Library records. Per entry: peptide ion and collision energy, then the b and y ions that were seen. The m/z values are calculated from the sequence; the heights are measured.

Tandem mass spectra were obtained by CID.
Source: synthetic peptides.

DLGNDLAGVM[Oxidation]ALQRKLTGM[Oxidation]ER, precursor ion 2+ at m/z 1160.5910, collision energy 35
400.183 / 1 = b4
451.197 / 1 = y3
508.218 / 2 = y4
515.210 / 1 = b5
609.266 / 2 = y5
624.348 / 1 = y10²⁺
628.294 / 1 = b6
659.867 / 1 = y11²⁺
699.331 / 1 = b7
722.350 / 1 = y6
733.384 / 1 = y12²⁺
756.352 / 1 = b8
782.919 / 2 = y13²⁺
799.920 / 1 = b15²⁺
811.429 / 2 = y14²⁺
846.948 / 1 = y15²⁺
850.445 / 4 = y7
855.421 / 2 = b9
856.462 / 1 = b16²⁺
903.490 / 64 = y16²⁺
935.496 / 1 = b18²⁺
961.003 / 3 = y17²⁺
1002.456 / 1 = b10
1006.546 / 2 = y8
1009.014 / 1 = b19²⁺
1018.025 / 2 = y18²⁺
1073.493 / 5 = b11
1073.535 / 5 = b20²⁺
1103.078 / 100 = y20²⁺
1134.605 / 2 = y9
1186.577 / 1 = b12
1247.689 / 1 = y10
1314.636 / 1 = b13
1318.726 / 1 = y11
1465.761 / 1 = y12
1470.737 / 1 = b14
1564.830 / 1 = y13
1598.832 / 1 = b15
1621.851 / 1 = y14
1711.916 / 1 = b16
1812.964 / 1 = b17
1869.985 / 1 = b18
1920.999 / 1 = y17

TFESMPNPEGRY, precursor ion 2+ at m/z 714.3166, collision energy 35
249.123 / 4 = b2
338.182 / 1 = y2
368.175 / 1 = y6²⁺
378.166 / 5 = b3
395.204 / 6 = y3
416.701 / 3 = y7²⁺
465.198 / 3 = b4
482.221 / 1 = y8²⁺
524.246 / 1 = y4
525.737 / 1 = y9²⁺
590.259 / 5 = y10²⁺
596.238 / 16 = b5
621.299 / 19 = y5
623.780 / 11 = b11²⁺
663.793 / 1 = y11²⁺
693.291 / 1 = b6
735.342 / 3 = y6
807.334 / 5 = b7
832.395 / 100 = y7
904.387 / 1 = b8
963.435 / 8 = y8
1033.430 / 3 = b9
1050.467 / 12 = y9
1090.451 / 1 = b10
1179.510 / 8 = y10
1246.552 / 1 = b11
1326.578 / 1 = y11

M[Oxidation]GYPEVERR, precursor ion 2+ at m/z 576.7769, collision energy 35
175.119 / 17 = y1
205.064 / 7 = b2
280.169 / 4 = y4²⁺
331.220 / 100 = y2
368.127 / 40 = b3
393.217 / 33 = y6²⁺
460.263 / 4 = y3
465.180 / 2 = b4
474.749 / 13 = y7²⁺
503.259 / 11 = y8²⁺
559.331 / 55 = y4
594.223 / 9 = b5
688.374 / 3 = y5
693.291 / 4 = b6
785.426 / 21 = y6
822.334 / 48 = b7
948.490 / 1 = y7
978.435 / 16 = b8
1005.511 / 12 = y8

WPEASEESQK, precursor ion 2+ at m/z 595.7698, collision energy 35
275.171 / 4 = y2
284.139 / 14 = b2
310.648 / 1 = y5²⁺
354.164 / 1 = y6²⁺
362.203 / 27 = y3
389.682 / 1 = y7²⁺
413.182 / 14 = b3
454.204 / 1 = y8²⁺
484.219 / 9 = b4
491.246 / 28 = y4
502.730 / 100 = y9²⁺
571.251 / 2 = b5
620.289 / 30 = y5
700.294 / 10 = b6
707.321 / 69 = y6
778.358 / 88 = y7
829.336 / 12 = b7
907.400 / 71 = y8
916.368 / 3 = b8
1004.453 / 75 = y9
1044.427 / 5 = b9

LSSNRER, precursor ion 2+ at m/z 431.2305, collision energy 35
175.119 / 100 = y1
201.123 / 22 = b2
287.656 / 10 = y4²⁺
288.155 / 11 = b3
304.162 / 22 = y2
331.172 / 34 = y5²⁺
344.175 / 9 = b6²⁺
374.688 / 45 = y6²⁺
402.198 / 28 = b4
460.263 / 13 = y3
558.299 / 21 = b5
574.306 / 16 = y4
661.338 / 12 = y5
687.342 / 90 = b6
748.370 / 6 = y6

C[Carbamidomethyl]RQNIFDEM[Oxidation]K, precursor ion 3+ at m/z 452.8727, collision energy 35
147.113 / 1 = y1
159.073 / 1 = b2²⁺
212.099 / 1 = y3²⁺
223.102 / 1 = b3²⁺
269.613 / 1 = y4²⁺
280.124 / 8 = b4²⁺
294.148 / 3 = y2
317.139 / 1 = b2
336.666 / 62 = b5²⁺
343.147 / 23 = y5²⁺
399.689 / 4 = y6²⁺
410.200 / 18 = b6²⁺
423.191 / 4 = y3
445.198 / 3 = b3
467.714 / 5 = b7²⁺
532.235 / 2 = b8²⁺
538.218 / 30 = y4
559.241 / 28 = b4
598.790 / 1 = y9²⁺
605.753 / 4 = b9²⁺
672.325 / 16 = b5
685.286 / 100 = y5
798.370 / 1 = y6
819.393 / 1 = b6
912.413 / 1 = y7

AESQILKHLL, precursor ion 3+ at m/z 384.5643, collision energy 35
132.102 / 1 = y1
201.087 / 11 = b2
245.186 / 1 = y2
255.674 / 1 = y4²⁺
288.119 / 1 = b3
312.216 / 1 = y5²⁺
368.758 / 1 = y6²⁺
416.178 / 1 = b4
432.787 / 1 = y7²⁺
454.253 / 2 = b8²⁺
476.303 / 100 = y8²⁺
510.795 / 3 = b9²⁺
529.262 / 1 = b5
540.824 / 12 = y9²⁺
623.424 / 1 = y5
642.346 / 1 = b6
736.508 / 1 = y6
770.441 / 1 = b7
907.500 / 1 = b8

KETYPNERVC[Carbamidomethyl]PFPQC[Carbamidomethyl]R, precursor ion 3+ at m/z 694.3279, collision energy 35
232.108 / 1 = y3²⁺
258.145 / 3 = b2
280.634 / 1 = y4²⁺
310.158 / 1 = b5²⁺
335.150 / 1 = y2
354.168 / 1 = y5²⁺
359.193 / 1 = b3
367.179 / 1 = b6²⁺
402.695 / 1 = y6²⁺
463.208 / 1 = y3
482.710 / 1 = y7²⁺
509.751 / 2 = b8²⁺
522.256 / 4 = b4
532.244 / 1 = y8²⁺
559.285 / 1 = b9²⁺
560.261 / 7 = y4
610.295 / 4 = y9²⁺
619.309 / 1 = b5
639.301 / 4 = b10²⁺
687.827 / 1 = b11²⁺
707.329 / 1 = y5
731.838 / 3 = y11²⁺
733.352 / 1 = b6
761.361 / 4 = b12²⁺
780.364 / 78 = y12²⁺
804.382 / 8 = y6
809.888 / 1 = b13²⁺
861.896 / 35 = y13²⁺
862.394 / 35 = b7
873.917 / 1 = b14²⁺
912.419 / 100 = y14²⁺
953.932 / 1 = b15²⁺
964.413 / 2 = y7
976.941 / 98 = y15²⁺
1018.495 / 1 = b8
1063.481 / 1 = y8
1117.564 / 1 = b9
1219.582 / 1 = y9
1277.594 / 1 = b10
1348.625 / 1 = y10
1374.647 / 1 = b11
1462.668 / 1 = y11
1559.721 / 1 = y12

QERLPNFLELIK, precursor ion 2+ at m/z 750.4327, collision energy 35
258.108 / 1 = b2
260.197 / 10 = y2
369.698 / 1 = b6²⁺
373.281 / 17 = y3
381.742 / 1 = y6²⁺
414.210 / 7 = b3
443.233 / 10 = b7²⁺
499.775 / 17 = b8²⁺
502.324 / 12 = y4
527.294 / 11 = b4
564.296 / 100 = b9²⁺
615.408 / 16 = y5
620.838 / 56 = b10²⁺
621.882 / 28 = y10²⁺
624.346 / 1 = b5
677.380 / 12 = b11²⁺
686.403 / 4 = y11²⁺
738.389 / 9 = b6
762.476 / 3 = y6
876.519 / 1 = y7
885.458 / 15 = b7
973.572 / 16 = y8
998.542 / 23 = b8
1086.656 / 8 = y9
1127.584 / 56 = b9
1240.668 / 45 = b10
1242.757 / 3 = y10
1353.753 / 35 = b11
1371.799 / 4 = y11

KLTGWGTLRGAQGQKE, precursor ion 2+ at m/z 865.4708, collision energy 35
276.155 / 2 = y2
343.234 / 1 = b3
400.255 / 1 = b4
404.214 / 1 = y3
429.248 / 1 = b8²⁺
437.230 / 1 = y8²⁺
461.235 / 1 = y4
507.298 / 1 = b9²⁺
544.296 / 2 = y10²⁺
571.327 / 3 = b11²⁺
586.335 / 2 = b5
589.294 / 3 = y5
635.357 / 2 = b12²⁺
643.356 / 2 = b6
660.331 / 3 = y6
663.867 / 2 = b13²⁺
694.357 / 6 = y13²⁺
717.353 / 6 = y7
744.404 / 19 = b7
791.944 / 100 = b15²⁺
801.423 / 10 = y15²⁺
857.488 / 9 = b8
873.454 / 1 = y8
986.538 / 3 = y9
1013.589 / 3 = b9
1070.611 / 1 = b10
1087.585 / 1 = y10
1141.648 / 1 = b11
1144.607 / 1 = y11
1269.706 / 2 = b12
1326.728 / 1 = b13
1330.686 / 1 = y12
1387.708 / 1 = y13
1454.786 / 4 = b14
1488.755 / 4 = y14
1582.881 / 1 = b15
1601.839 / 1 = y15

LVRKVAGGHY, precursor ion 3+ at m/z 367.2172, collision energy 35
182.081 / 17 = y1
185.134 / 10 = b3²⁺
213.160 / 4 = b2
217.095 / 3 = y4²⁺
249.182 / 4 = b4²⁺
252.614 / 5 = y5²⁺
298.716 / 40 = b5²⁺
302.148 / 5 = y6²⁺
319.140 / 3 = y2
334.234 / 6 = b6²⁺
376.162 / 2 = y3
433.183 / 21 = y4
444.246 / 22 = y8²⁺
459.785 / 100 = b9²⁺
493.780 / 22 = y9²⁺
497.356 / 20 = b4
504.220 / 25 = y5
596.424 / 3 = b5
603.289 / 4 = y6
667.461 / 1 = b6
781.504 / 1 = b8

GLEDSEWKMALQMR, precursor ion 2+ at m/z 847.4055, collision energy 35
300.155 / 1 = b3
306.159 / 5 = y2
415.182 / 4 = b4
434.218 / 15 = y3
439.241 / 2 = y7²⁺
473.219 / 2 = b8²⁺
502.214 / 7 = b5
532.281 / 8 = y8²⁺
547.302 / 26 = y4
574.258 / 1 = b10²⁺
618.339 / 57 = y5
631.257 / 11 = b6
640.318 / 36 = y10²⁺
694.829 / 1 = b12²⁺
697.831 / 30 = y11²⁺
749.380 / 100 = y6
760.350 / 2 = b13²⁺
762.353 / 19 = y12²⁺
817.336 / 20 = b7
818.895 / 11 = y13²⁺
877.475 / 61 = y7
945.431 / 3 = b8
1063.554 / 68 = y8
1076.472 / 19 = b9
1147.509 / 12 = b10
1192.597 / 15 = y9
1260.593 / 12 = b11
1279.629 / 10 = y10
1388.651 / 4 = b12
1394.656 / 7 = y11
1519.692 / 3 = b13
1523.698 / 2 = y12

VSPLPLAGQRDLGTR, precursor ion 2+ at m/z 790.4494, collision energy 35
276.167 / 1 = y2
284.160 / 1 = b3
333.188 / 1 = y3
397.245 / 2 = b4
423.233 / 1 = y7²⁺
446.272 / 77 = y4
451.744 / 1 = y8²⁺
487.262 / 1 = y9²⁺
494.297 / 1 = b5
510.303 / 1 = b10²⁺
561.299 / 5 = y5
592.331 / 11 = y11²⁺
607.381 / 1 = b6
624.359 / 1 = b12²⁺
648.873 / 1 = y12²⁺
678.419 / 1 = b7
697.399 / 26 = y13²⁺
703.394 / 1 = b14²⁺
717.400 / 2 = y6
735.440 / 1 = b8
740.915 / 7 = y14²⁺
845.459 / 1 = y7
863.499 / 1 = b9
902.480 / 2 = y8
973.517 / 1 = y9
1019.600 / 3 = b10
1086.601 / 1 = y10
1134.627 / 100 = b11
1183.654 / 4 = y11
1247.711 / 2 = b12
1296.738 / 1 = y12
1304.732 / 1 = b13
1393.791 / 1 = y13
1405.780 / 4 = b14

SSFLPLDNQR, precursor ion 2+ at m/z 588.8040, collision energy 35
175.071 / 1 = b2
175.119 / 1 = y1
303.178 / 1 = y2
322.140 / 17 = b3
323.169 / 3 = y5²⁺
371.696 / 7 = y6²⁺
417.220 / 6 = y3
428.238 / 8 = y7²⁺
435.224 / 27 = b4
501.772 / 9 = y8²⁺
532.247 / 5 = y4
532.277 / 5 = b5
545.288 / 11 = y9²⁺
645.331 / 4 = y5
645.361 / 4 = b6
742.384 / 100 = y6
760.388 / 2 = b7
855.468 / 6 = y7
874.430 / 1 = b8
1002.489 / 2 = b9
1002.537 / 2 = y8